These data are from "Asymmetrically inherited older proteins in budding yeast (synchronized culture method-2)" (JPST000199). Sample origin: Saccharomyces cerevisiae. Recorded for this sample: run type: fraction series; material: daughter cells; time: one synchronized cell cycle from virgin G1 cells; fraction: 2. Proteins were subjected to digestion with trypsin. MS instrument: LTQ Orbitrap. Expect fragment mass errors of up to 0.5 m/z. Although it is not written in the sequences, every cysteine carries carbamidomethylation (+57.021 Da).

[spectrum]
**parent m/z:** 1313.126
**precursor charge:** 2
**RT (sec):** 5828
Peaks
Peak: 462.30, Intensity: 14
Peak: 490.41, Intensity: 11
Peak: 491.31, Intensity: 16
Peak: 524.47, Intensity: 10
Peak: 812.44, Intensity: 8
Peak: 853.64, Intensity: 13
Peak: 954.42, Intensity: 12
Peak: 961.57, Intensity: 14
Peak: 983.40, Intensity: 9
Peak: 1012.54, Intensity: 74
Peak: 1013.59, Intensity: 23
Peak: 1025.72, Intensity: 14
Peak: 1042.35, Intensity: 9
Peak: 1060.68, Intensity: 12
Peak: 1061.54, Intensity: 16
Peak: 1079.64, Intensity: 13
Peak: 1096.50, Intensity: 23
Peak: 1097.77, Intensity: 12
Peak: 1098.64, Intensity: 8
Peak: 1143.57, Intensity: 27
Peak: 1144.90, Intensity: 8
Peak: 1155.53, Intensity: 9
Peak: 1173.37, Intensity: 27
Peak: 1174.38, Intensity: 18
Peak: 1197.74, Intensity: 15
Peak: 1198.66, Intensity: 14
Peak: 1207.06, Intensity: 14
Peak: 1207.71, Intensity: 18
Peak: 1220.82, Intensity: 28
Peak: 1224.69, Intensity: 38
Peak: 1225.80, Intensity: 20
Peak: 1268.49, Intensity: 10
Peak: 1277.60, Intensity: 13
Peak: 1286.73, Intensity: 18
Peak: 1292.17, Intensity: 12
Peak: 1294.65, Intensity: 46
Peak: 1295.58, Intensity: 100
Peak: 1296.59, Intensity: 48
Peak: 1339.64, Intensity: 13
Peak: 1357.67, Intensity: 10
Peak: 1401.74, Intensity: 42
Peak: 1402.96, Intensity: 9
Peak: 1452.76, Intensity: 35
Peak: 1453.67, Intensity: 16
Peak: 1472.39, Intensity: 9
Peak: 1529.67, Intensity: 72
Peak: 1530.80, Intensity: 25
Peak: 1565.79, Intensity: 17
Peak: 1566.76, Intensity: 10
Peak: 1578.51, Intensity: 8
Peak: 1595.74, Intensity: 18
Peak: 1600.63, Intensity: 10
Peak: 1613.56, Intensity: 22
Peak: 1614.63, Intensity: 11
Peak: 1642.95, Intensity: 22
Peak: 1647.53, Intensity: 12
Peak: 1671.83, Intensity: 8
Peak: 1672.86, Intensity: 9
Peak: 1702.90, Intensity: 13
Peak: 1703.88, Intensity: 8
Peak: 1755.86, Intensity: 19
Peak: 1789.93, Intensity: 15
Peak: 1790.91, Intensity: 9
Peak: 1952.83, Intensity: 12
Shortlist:
* VSEDIEYSHILDQAATFEDSSLR [0.99]
Protein's organism: Saccharomyces cerevisiae; Precursor neutral mass: 2624.237 Da
Peak annotations:
462.30: y4
853.64: y7
954.42: y8
1025.72: y9
1096.50: y10
1224.69: y11
1339.64: y12
1452.76: y13
1565.79: y14
1702.90: y15
1789.93: y16
1952.83: y17
1060.68: b9
1173.37: b10
1286.73: b11
1401.74: b12
1529.67: b13
1600.63: b14
1671.83: b15
1042.35: b9-H2O
1755.86: b16-NH3
1155.53: b10-H2O or y20^2+
1174.38: b10 M+1
1225.80: y11 M+1
1453.67: y13 M+1
1530.80: b13 M+1
1566.76: y14 M+1
1672.86: b15 M+1
1703.88: y15 M+1
1790.91: y16 M+1